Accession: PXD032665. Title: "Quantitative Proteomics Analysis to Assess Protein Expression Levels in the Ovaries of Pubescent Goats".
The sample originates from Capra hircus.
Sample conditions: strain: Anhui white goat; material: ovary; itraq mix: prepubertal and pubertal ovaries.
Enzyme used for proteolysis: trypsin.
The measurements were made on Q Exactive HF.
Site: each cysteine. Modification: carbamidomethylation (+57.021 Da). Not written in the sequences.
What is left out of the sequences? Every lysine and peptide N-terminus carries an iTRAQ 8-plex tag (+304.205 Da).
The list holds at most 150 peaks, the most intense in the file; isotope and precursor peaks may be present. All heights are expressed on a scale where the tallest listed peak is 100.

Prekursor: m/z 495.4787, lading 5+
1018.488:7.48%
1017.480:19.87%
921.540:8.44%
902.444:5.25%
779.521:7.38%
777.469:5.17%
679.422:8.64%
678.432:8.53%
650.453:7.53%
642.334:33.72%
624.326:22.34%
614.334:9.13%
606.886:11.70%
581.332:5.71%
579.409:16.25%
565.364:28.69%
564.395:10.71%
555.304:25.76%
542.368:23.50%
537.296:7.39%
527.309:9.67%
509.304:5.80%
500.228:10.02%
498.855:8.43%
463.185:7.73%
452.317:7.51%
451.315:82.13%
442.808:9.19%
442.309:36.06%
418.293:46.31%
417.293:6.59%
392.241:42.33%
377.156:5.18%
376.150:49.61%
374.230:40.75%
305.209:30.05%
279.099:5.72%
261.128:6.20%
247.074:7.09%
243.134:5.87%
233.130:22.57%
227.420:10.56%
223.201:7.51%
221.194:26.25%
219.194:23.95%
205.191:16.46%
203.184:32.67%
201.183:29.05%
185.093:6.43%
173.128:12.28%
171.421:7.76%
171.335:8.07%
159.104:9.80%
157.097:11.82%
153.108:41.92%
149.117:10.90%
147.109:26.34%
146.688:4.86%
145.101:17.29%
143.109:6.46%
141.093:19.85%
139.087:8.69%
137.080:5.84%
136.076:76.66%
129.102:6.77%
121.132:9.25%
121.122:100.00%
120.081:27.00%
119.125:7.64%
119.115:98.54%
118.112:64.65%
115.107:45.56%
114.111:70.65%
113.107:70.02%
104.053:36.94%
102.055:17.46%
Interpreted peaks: [(121.122, "reporter"), (119.115, "reporter"), (451.315, "y(1)"), (136.076, "imm(Y)"), (114.111, "reporter"), (113.107, "reporter"), (118.112, "reporter"), (376.150, "int. PYD"), (115.107, "reporter"), (392.241, "b(1)"), (104.053, "imm(M)"), (442.309, "y(2)(2+)"), (642.334, "b(3)"), (305.209, "tag ion"), (555.304, "b(2)"), (542.368, "y(4)(2+)"), (624.326, "b(3)-18"), (1017.480, "b(6)"), (102.055, "imm(E)"), (606.886, "y(5)(2+)"), (527.309, "a(2)"), (442.808, "y(2)(2+) M+1"), (614.334, "a(3)"), (498.855, "y(3)(2+)"), (452.317, "y(1) M+1"), (1018.488, "b(6) M+1"), (537.296, "b(2)-18"), (137.080, "imm(Y) M+1"), (902.444, "b(5)"), (377.156, "int. PYD M+1")]
Candidates, best first:
#1 SYSPYDMLESIKK	0.99
Modifications: only the fixed ones; Theoretical neutral mass: 2472.3702 Da; Mass error: -5.3 ppm; Explained intensity: 61%; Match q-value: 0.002; Residues the ladder does not order: P4-Y5, M7-L8